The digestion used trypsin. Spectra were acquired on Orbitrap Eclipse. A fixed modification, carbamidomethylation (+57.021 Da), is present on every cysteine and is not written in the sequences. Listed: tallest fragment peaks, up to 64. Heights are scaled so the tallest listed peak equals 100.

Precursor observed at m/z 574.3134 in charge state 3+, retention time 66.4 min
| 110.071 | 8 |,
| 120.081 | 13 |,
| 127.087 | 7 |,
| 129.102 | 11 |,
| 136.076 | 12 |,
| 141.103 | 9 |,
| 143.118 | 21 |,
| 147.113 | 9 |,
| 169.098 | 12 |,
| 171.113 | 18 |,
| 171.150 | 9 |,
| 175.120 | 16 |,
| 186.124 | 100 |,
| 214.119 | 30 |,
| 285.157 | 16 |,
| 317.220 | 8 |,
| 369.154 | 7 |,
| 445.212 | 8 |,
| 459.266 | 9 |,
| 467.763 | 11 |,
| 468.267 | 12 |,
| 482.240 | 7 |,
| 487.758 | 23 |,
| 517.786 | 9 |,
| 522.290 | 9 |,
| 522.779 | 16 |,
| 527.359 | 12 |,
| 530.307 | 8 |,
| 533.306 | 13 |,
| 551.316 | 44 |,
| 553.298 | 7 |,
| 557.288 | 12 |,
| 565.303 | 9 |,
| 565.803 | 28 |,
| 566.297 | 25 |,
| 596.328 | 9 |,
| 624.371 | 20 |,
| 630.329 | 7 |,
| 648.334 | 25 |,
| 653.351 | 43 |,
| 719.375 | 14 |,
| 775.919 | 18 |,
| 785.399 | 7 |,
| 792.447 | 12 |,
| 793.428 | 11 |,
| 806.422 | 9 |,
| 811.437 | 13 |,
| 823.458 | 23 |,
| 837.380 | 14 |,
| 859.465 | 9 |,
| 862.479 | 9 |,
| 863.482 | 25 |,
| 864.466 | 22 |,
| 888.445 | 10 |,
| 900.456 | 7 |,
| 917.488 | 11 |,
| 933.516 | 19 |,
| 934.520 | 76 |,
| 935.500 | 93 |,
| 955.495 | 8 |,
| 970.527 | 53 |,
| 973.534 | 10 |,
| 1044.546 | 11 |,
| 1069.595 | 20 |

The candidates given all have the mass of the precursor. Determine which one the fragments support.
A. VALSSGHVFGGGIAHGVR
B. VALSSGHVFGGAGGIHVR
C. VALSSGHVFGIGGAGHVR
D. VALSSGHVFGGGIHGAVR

C, which is VALSSGHVFGIGGAGHVR.

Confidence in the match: near certain, 99%
Fragment ions: 175.12 (y1), 468.27 (y4), 596.33 (y6), 653.35 (y7), 823.46 (y9), 970.53 (y10), 1069.60 (y11), 719.38 (y15++), 775.92 (y16++), 811.44 (y17++), 171.11 (b2), 955.50 (b10), 143.12 (a2), 285.16 (int. GIGG), 369.15 (int. SSGH), 110.07 (imm(H)), 120.08 (imm(F))